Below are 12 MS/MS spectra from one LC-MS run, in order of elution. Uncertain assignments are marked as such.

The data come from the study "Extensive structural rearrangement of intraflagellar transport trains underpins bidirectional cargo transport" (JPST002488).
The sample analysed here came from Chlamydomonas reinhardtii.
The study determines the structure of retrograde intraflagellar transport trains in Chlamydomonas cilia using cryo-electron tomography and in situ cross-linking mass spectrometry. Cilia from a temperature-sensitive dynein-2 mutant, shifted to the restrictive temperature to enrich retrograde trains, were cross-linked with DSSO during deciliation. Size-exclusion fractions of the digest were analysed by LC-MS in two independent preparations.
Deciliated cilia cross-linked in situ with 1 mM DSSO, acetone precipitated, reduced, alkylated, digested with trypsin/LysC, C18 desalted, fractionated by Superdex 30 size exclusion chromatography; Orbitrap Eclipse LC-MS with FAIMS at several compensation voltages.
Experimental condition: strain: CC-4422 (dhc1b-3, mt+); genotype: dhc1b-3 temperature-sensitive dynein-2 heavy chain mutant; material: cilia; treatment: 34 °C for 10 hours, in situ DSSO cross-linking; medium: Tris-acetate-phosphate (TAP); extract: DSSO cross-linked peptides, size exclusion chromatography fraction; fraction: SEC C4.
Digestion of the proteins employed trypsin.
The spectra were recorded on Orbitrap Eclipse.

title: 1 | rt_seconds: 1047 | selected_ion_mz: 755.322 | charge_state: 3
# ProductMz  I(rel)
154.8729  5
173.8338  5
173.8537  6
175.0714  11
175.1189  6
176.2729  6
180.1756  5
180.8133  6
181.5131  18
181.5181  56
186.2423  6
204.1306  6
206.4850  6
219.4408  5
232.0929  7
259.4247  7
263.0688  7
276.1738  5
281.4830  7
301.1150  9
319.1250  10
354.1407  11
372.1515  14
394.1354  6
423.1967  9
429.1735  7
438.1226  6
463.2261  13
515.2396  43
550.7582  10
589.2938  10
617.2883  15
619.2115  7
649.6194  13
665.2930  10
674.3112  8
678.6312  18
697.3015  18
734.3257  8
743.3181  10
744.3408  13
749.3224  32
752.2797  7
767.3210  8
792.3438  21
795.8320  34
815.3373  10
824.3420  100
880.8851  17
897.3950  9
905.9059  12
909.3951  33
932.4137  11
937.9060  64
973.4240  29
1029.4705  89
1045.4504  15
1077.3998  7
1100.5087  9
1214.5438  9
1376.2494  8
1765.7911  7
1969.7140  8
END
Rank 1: SSGSAGGLGGGM(+15.99)DNAPSTSGHGSSGR
Est. probability: 0.99
Precursor neutral mass: 2262.944 Da
Assignments: y1+ (175.1189), y5+ (463.2261), y8+ (744.3408), y9++ (423.1967), y10+ (932.4137), y11+ (1029.4705), y11++ (515.2396), y12+ (1100.5087), y12++ (550.7582), y13+ (1214.5438), y14++ (665.2930), y16++ (767.3210), y17++ (795.8320), y18++ (824.3420), y19++ (880.8851), y20++ (909.3951), y21++ (937.9060), y22++ (973.4240), y24++ (1045.4504), y24+++ (697.3015), b2+ (175.0714), b3+ (232.0929), b4+ (319.1250), b8+ (617.2883), b9+ (674.3112), y18-CH4SO++ (792.3438), y18-H2O++ (815.3373), y21-CH4SO++ (905.9059), b4-H2O+ (301.1150), b5-H2O+ (372.1515), b6-H2O+ (429.1735), a8+ (589.2938), p-H2O+++ (749.3224), int M(+15.99)D (263.0688)

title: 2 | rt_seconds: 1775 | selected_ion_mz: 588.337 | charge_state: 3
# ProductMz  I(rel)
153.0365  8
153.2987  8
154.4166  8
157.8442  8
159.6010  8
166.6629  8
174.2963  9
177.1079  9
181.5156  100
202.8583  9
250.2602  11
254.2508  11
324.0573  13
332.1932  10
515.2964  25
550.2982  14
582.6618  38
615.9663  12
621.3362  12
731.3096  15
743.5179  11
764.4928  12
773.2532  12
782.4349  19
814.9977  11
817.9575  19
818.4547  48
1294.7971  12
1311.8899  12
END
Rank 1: KAAARPVTAYIAFANAK
Est. probability: 0.90
Precursor neutral mass: 1761.989 Da
Assignments: y3+ (332.1932), y5+ (550.2982), y6+ (621.3362), y15++ (782.4349), y16++ (817.9575), b10++ (515.2964), p-NH3+++ (582.6618)

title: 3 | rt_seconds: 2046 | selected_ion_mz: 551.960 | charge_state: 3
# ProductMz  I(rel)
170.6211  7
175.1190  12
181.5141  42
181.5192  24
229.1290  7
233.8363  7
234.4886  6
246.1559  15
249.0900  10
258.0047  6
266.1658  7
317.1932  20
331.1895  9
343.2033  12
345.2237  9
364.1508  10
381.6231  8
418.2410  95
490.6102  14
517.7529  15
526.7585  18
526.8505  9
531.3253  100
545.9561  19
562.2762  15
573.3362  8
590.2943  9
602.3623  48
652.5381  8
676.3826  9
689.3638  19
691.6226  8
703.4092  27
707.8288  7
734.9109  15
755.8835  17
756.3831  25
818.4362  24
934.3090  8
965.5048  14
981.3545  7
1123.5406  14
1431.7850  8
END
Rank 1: TM(+15.99)NKVVFDTALTAAR
Est. probability: 0.99
Precursor neutral mass: 1652.858 Da
Assignments: y1+ (175.1190), y2+ (246.1559), y3+ (317.1932), y4+ (418.2410), y5+ (531.3253), y5++ (266.1658), y6+ (602.3623), y7+ (703.4092), y8+ (818.4362), y9+ (965.5048), b2+ (249.0900), b5+ (590.2943), b6+ (689.3638), b9++ (526.7585), b10+ (1123.5406), b10++ (562.2762), y2-NH3+ (229.1290), y7-H2O++ (343.2033), b9-H2O++ (517.7529), p-H2O+++ (545.9561), int FDT (364.1508)

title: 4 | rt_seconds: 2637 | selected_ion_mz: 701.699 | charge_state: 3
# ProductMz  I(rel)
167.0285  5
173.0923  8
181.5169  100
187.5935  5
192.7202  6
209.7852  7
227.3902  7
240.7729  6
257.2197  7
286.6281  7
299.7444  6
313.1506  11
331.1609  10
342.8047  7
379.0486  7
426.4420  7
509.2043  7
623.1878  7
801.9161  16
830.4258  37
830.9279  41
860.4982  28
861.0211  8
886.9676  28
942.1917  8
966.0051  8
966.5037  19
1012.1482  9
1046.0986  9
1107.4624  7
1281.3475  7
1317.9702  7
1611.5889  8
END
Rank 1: TASALGGSQDNQLPAFKLER
Est. probability: 0.90
Precursor neutral mass: 2102.075 Da
Assignments: y7+ (860.4982), y14++ (801.9161), y15++ (830.4258), y16++ (886.9676), y18++ (966.0051), b2+ (173.0923), b4+ (331.1609), b4-H2O+ (313.1506), y15++ isotope (830.9279)

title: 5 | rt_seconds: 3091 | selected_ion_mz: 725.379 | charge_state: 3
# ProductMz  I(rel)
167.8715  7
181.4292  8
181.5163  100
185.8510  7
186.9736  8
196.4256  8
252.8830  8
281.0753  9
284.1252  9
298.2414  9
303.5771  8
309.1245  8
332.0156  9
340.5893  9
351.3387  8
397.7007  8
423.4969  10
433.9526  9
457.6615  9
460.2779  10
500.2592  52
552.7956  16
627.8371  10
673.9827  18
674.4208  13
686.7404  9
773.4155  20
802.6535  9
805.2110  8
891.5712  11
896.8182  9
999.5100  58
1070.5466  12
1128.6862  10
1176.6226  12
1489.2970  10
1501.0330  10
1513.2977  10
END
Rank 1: SKGWGTVLFQAPEGANAAIEK
Est. probability: 0.60
Precursor neutral mass: 2173.115 Da
Assignments: y4+ (460.2779), y8+ (773.4155), y10+ (999.5100), y10++ (500.2592), y11+ (1070.5466), b10++ (552.7956), b12-H2O++ (627.8371), int PEG (284.1252)

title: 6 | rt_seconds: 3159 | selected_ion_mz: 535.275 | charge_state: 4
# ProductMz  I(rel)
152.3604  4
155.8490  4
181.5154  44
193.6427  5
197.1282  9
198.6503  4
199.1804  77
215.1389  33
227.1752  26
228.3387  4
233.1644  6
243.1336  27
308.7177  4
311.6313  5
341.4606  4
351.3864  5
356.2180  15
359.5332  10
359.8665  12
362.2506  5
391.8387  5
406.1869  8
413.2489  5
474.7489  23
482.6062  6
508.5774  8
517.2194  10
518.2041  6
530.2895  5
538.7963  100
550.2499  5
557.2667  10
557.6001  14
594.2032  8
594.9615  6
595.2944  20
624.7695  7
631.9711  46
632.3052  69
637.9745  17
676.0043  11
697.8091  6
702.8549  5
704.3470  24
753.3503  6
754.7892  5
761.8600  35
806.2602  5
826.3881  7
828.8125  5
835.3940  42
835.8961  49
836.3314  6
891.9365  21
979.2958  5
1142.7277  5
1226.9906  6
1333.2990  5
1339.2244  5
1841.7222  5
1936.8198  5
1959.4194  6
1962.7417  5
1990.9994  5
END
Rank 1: LLELFDSEDPRERDYLK
Est. probability: 0.90
Precursor neutral mass: 2137.071 Da
Assignments: y8++ (538.7963), y8+++ (359.5332), y11++ (704.3470), y12++ (761.8600), y13++ (835.3940), y13+++ (557.2667), y14++ (891.9365), y14+++ (594.9615), y15+++ (637.9745), b2+ (227.1752), b3+ (356.2180), y12-NH3++ (753.3503), y13-H2O++ (826.3881), a2+ (199.1804), int LE-CO (215.1389), int LE (243.1336), y8+++ isotope (359.8665), y13+++ isotope (557.6001), y13++ isotope (835.8961)

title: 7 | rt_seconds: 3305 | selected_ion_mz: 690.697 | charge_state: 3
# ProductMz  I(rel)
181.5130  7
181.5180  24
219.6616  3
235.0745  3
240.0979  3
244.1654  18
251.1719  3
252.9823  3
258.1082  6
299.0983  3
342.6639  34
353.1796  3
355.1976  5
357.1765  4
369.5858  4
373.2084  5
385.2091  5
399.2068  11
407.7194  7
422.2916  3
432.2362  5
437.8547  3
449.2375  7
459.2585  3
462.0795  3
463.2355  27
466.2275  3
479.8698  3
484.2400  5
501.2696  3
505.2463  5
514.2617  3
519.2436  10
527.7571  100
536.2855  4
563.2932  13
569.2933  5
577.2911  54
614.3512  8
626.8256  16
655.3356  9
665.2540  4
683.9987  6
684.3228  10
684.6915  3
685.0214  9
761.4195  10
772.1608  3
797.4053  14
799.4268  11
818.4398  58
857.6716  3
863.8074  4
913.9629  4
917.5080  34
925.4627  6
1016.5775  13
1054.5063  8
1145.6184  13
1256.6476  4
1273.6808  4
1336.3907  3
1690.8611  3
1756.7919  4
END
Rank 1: RFQHDLQEVVGFLQEPK
Est. probability: 0.99
Precursor neutral mass: 2069.069 Da
Assignments: y2+ (244.1654), y3+ (373.2084), y4+ (501.2696), y5+ (614.3512), y6+ (761.4195), y7+ (818.4398), y8+ (917.5080), y8++ (459.2585), y9+ (1016.5775), y10+ (1145.6184), y11+ (1273.6808), b3+ (432.2362), b4+ (569.2933), b5+ (684.3228), b5++ (342.6639), b6+ (797.4053), b6++ (399.2068), b7+ (925.4627), b7++ (463.2355), b8+ (1054.5063), b8++ (527.7571), b9++ (577.2911), b10++ (626.8256), b11++ (655.3356), b15++ (913.9629), y3-H2O+ (355.1976), y4-NH3+ (484.2400), y11-NH3+ (1256.6476), b8-NH3++ (519.2436), p-H2O+++ (684.6915), p-NH3+++ (685.0214), int QE-H2O (240.0979), int QE (258.1082), int DLQ (357.1765), int EVVG (385.2091)

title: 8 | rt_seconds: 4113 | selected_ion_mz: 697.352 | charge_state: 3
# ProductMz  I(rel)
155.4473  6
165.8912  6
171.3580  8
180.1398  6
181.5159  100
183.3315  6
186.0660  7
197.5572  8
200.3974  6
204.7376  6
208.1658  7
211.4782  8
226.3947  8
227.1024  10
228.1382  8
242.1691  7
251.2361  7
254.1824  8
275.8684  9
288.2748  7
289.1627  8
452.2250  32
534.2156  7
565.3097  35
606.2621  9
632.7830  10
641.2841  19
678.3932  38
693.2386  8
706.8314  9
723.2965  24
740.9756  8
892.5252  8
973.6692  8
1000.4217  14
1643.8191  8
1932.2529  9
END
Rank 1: EMHTGVMVDPTTLLIYGGR
Est. probability: 0.90
Precursor neutral mass: 2089.034 Da
Assignments: y3+ (289.1627), y4+ (452.2250), y5+ (565.3097), y6+ (678.3932), y8+ (892.5252), b9+ (1000.4217), b13++ (706.8314), b12-H2O++ (641.2841)

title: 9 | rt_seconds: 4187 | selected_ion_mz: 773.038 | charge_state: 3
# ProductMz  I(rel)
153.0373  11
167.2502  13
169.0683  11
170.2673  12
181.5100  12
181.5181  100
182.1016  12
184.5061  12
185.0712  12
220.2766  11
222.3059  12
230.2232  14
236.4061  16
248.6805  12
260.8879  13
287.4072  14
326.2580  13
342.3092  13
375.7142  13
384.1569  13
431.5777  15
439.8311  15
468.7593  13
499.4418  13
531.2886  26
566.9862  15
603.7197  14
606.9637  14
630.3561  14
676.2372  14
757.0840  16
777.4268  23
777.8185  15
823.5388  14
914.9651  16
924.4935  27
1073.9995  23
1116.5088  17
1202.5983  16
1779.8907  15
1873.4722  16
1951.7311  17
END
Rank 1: VAGM(+15.99)DGGRDQLYNFFVQEVR
Est. probability: 0.90
Precursor neutral mass: 2316.092 Da
Assignments: y4+ (531.2886), y5+ (630.3561), y6+ (777.4268), y7+ (924.4935), y18++ (1073.9995), b11+ (1116.5088)

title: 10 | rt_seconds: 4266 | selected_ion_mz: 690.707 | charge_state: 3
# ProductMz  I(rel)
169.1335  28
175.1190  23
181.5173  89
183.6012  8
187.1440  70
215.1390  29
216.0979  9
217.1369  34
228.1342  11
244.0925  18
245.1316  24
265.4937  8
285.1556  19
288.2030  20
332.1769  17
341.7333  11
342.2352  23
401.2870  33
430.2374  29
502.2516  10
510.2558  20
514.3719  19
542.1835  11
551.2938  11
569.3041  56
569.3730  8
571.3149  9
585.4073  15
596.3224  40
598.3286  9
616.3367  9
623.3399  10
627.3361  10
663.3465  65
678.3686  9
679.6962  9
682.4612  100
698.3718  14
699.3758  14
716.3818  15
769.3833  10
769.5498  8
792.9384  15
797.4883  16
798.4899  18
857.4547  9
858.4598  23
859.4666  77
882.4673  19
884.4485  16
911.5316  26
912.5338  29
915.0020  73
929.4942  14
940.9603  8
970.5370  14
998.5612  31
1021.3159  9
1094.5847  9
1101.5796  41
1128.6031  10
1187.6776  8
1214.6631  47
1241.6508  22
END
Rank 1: TLTTDLALNESNDPALLLR
Est. probability: 0.99
Precursor neutral mass: 2069.099 Da
Assignments: y1+ (175.1190), y2+ (288.2030), y3+ (401.2870), y4+ (514.3719), y5+ (585.4073), y6+ (682.4612), y6++ (341.7333), y7+ (797.4883), y8+ (911.5316), y9+ (998.5612), y11+ (1241.6508), b2+ (215.1390), b7+ (716.3818), b6-H2O+ (627.3361), b7-H2O+ (698.3718), a2+ (187.1440), y8+ isotope (912.5338)

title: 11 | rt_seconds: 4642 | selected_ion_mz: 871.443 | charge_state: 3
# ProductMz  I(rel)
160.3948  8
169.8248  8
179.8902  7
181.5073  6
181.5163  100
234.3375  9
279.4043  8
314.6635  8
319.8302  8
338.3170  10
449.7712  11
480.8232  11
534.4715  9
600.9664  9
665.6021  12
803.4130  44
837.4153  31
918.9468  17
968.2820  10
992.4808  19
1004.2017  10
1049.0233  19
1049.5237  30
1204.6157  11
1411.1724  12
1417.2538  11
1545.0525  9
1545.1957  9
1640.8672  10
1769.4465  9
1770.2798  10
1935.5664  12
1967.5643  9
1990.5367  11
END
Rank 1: GFPTILFYPAGSDRTPIVFEGGDR
Est. probability: 0.60
Precursor neutral mass: 2611.307 Da
Assignments: y16++ (837.4153), y17++ (918.9468), y18++ (992.4808), y19++ (1049.0233), y22++ (1204.6157), b15-H2O++ (803.4130), y19++ isotope (1049.5237)

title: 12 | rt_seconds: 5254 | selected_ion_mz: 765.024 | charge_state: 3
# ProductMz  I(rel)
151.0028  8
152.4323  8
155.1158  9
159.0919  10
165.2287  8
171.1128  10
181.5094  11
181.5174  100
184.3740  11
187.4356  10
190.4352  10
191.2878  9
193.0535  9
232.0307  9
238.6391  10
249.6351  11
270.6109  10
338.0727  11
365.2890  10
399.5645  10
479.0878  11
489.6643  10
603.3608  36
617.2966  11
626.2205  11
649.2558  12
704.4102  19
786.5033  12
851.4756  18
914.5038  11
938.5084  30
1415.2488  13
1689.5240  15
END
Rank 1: AVTSGDGMTADWYSFTPAFLR
Est. probability: 0.90
Precursor neutral mass: 2292.050 Da
Assignments: y5+ (603.3608), y6+ (704.4102), y7+ (851.4756), y8+ (938.5084), b2+ (171.1128), immonium W (159.0919)